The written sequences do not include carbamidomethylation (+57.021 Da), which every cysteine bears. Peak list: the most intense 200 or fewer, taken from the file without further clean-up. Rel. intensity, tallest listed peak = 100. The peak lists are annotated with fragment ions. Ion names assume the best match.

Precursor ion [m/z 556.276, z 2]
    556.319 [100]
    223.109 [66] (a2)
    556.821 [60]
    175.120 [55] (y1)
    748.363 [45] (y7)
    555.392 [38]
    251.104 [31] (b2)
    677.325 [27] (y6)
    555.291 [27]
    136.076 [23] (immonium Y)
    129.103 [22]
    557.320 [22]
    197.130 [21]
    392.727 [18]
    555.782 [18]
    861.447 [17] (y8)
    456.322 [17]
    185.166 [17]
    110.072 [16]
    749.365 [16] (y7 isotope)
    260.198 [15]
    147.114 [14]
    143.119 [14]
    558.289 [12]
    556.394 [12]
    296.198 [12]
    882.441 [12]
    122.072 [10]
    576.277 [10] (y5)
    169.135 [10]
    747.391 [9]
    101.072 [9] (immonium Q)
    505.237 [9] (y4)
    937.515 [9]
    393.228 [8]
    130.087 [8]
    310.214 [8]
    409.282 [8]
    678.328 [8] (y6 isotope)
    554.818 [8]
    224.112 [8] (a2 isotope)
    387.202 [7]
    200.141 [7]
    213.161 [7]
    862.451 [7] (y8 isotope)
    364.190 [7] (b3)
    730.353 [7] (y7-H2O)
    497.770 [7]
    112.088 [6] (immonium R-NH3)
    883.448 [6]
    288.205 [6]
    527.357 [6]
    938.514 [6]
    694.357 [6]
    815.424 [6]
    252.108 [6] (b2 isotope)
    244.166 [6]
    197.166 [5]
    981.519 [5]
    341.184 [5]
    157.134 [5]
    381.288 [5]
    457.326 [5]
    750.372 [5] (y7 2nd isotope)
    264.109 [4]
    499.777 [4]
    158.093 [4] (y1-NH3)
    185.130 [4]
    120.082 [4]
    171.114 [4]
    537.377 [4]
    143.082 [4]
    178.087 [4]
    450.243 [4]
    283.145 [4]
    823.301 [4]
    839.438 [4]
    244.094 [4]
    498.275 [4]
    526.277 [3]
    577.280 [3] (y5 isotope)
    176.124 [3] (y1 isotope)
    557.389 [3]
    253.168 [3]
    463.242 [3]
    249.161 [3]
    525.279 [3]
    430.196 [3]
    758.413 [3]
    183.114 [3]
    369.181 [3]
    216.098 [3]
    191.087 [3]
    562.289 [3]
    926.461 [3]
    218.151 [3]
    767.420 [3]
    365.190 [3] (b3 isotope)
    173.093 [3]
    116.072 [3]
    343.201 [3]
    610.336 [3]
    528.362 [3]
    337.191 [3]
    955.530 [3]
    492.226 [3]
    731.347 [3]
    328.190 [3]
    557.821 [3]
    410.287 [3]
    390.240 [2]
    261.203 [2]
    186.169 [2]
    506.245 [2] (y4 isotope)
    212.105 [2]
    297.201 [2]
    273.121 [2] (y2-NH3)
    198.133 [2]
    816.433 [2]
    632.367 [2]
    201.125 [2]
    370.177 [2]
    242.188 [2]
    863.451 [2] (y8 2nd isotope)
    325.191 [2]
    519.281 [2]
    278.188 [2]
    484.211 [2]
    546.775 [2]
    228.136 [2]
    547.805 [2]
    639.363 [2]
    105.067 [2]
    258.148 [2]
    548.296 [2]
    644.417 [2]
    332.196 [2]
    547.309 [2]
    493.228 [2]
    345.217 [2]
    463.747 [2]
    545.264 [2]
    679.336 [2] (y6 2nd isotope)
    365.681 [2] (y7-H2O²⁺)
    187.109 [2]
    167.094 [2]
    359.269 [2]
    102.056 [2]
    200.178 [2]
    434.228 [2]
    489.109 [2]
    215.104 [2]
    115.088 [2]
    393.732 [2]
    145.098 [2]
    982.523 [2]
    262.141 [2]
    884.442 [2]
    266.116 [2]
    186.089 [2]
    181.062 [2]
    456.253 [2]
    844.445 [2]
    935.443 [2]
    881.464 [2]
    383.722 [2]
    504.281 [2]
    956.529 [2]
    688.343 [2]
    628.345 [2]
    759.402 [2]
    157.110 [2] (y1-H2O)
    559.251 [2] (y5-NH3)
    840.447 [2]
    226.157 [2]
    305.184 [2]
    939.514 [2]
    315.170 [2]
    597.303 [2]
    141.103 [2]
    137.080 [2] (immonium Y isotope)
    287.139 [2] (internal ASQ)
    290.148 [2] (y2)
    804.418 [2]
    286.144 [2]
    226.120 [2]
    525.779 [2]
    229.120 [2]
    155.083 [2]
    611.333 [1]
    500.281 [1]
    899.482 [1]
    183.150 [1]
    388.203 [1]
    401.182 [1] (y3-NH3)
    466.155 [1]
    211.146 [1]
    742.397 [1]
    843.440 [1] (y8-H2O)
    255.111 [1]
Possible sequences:
* SYIATASQDR - 0.99
PTMs: none | Chemical formula: C46H74N14O18 | Calculated monoisotopic mass: 1110.5306 Da | Bond coverage: 7 of 9 | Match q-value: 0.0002 | Taxon: Candida albicans

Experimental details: This one is from Candida albicans. Recorded for this sample: material: isolated mitochondria; extract: FASP trypsin digest. The peptides result from digestion with trypsin. Recorded with HCD fragmentation (instrument: LTQ Orbitrap Elite).